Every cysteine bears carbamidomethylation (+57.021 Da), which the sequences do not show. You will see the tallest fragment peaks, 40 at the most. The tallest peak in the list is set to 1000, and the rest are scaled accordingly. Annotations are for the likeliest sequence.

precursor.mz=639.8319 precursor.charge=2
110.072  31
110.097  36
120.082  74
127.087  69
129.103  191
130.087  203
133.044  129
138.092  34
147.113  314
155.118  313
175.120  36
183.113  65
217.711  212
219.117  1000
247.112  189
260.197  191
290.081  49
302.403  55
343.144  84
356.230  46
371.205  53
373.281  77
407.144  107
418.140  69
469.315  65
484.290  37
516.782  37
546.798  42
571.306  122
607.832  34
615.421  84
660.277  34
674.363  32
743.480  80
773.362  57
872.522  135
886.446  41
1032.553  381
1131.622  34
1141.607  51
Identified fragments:
mz,ion
147.113,y1 +K
260.197,y2 +L
373.281,y3 +L
615.421,y4 +K(gg)
743.480,y5 +Q
872.522,y6 +E
1032.553,y7 +C
516.782,y7 2+
1131.622,y8 +V
247.112,b2 +M(ox)V
407.144,b3 +C
129.103,y1-H2O
130.087,y1-NH3
183.113,b2-CH4SO
343.144,b3-CH4SO
219.117,a2
607.832,p-CH4SO 2+
290.081,int(CE)
356.230,int(K(gg)L)
371.205,int(QK(gg))
418.140,int(CEQ)
469.315,int(K(gg)LL)
484.290,int(QK(gg)L)
660.277,int(CEQK(gg))
133.044,imm. C(cam)
Top candidate: M(ox)VCEQK(gg)LLK, 99%
Mods: oxidation on M1 and a diglycine remnant of ubiquitin on K6
Calculated monoisotopic mass: 1277.6472 Da
Error: +1.6 ppm
Explained intensity: 75%
Backbone bonds with an ion: 8 of 8
From protein: Cellular retinoic acid-binding protein 2 (CRABP2, P29373)
Position in protein: 94-102
Observed mass: 1277.649 Da

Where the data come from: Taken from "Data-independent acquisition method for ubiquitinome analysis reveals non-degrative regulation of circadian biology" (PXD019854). The sample was obtained from Homo sapiens. The sample: strain: U2OS; material: cells; treatment: MG132 (proteasome inhibitor); dose: 10 µM; time: 4 h; medium: DMEM with 10% fetal bovine serum; extract: diGly (K-ε-GG) antibody enrichment; fraction: pool P2. Digestion protease: trypsin. Fragmentation was carried out by HCD, with Q Exactive as the instrument.